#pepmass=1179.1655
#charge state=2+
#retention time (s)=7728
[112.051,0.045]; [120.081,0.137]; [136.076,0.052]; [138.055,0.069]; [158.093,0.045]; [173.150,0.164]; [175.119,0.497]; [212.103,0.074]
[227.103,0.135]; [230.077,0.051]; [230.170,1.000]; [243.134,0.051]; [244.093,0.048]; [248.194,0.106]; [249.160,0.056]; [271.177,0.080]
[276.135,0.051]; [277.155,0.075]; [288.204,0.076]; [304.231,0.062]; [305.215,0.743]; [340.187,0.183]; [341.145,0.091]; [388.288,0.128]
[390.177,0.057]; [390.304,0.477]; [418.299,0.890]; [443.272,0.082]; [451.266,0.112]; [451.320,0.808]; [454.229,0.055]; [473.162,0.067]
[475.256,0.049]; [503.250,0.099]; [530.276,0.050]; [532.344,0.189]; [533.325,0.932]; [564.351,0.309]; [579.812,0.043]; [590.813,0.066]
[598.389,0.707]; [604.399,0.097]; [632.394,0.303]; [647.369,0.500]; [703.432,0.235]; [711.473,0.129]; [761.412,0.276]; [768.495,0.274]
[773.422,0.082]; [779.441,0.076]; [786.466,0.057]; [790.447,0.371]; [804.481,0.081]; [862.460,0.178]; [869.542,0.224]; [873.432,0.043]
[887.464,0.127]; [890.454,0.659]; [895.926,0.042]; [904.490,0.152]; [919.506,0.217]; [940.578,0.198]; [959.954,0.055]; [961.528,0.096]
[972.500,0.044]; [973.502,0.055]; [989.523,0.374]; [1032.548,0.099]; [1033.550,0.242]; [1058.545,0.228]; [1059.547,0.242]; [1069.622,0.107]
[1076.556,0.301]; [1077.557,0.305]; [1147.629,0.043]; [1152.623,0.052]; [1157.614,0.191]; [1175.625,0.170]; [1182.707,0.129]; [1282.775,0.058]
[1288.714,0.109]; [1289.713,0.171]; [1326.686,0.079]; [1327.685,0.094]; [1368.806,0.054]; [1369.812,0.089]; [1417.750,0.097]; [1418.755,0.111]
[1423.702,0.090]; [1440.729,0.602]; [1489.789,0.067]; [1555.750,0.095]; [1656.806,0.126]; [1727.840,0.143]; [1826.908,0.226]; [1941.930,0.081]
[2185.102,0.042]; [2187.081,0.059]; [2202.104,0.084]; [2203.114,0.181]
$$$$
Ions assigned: 120.081 -> Imm-F, 230.077 -> internal-ND, 243.134 -> internal-LE, 244.093 -> internal-NE, 305.215 -> intact tag, 390.304 -> a1, 418.299 -> b1, 451.320 -> y1, 473.162 -> internal-NDNE, 532.344 -> b2, 598.389 -> y2, 647.369 -> b3, 711.473 -> y3, 761.412 -> b4, 768.495 -> y4, 790.447 -> y12-NH3++, 862.460 -> a5, 869.542 -> y5, 873.432 -> b5-NH3, 890.454 -> b5, 904.490 -> y14-H2O++, 940.578 -> y6, 961.528 -> a6, 972.500 -> b6-NH3, 989.523 -> b6, 1058.545 -> b7-H2O, 1059.547 -> b7-H2O isotope, 1069.622 -> y7, 1076.556 -> b7, 1077.557 -> b7 isotope, 1147.629 -> a8, 1157.614 -> b8-H2O, 1175.625 -> b8, 1182.707 -> y8, 1288.714 -> b9, 1289.713 -> b9 isotope, 1368.806 -> y10, 1369.812 -> y10 isotope, 1417.750 -> b10, 1418.755 -> b10 isotope
Candidates, best first:
#1 (tmtpro)-LNDNEVSVLEATGIFK(tmtpro) (0.99)
Modifications: a TMTpro tag on the N-terminus and a TMTpro tag on K16
Mass error: +1.2 ppm
Explained intensity: 54%
Cleavages seen: 15 of 15
Likely also present: (tmtpro)-LDVATDNFFQNPELYIR, 2+, precursor 1180.12. Ions: 175.119 -> y1, 288.204 -> y2, 451.266 -> y3, 533.325 -> b2, 564.351 -> y4, 632.394 -> b3, 703.432 -> b4, 804.481 -> b5, 919.506 -> b6, 1032.548 -> y8, 1033.550 -> b7, 1326.686 -> y10, 1327.685 -> b9, 1440.729 -> y11, 1555.750 -> y12, 1656.806 -> y13, 1727.840 -> y14, 1826.908 -> y15, 1941.930 -> y16, 2185.102 -> b16

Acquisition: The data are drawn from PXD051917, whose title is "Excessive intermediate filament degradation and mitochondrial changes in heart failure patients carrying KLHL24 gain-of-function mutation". Organism: Homo sapiens. The study asks how a gain-of-function mutation in the ubiquitin ligase adaptor KLHL24 causes heart failure. It compares patient-derived induced pluripotent stem cell cardiomyocytes carrying the mutation with gene-repaired isogenic controls by TMT proteomics, and patient left ventricle tissue with control tissue by label-free proteomics. Proteins were proteolysed with trypsin. Measured on Orbitrap Exploris 480 (HCD).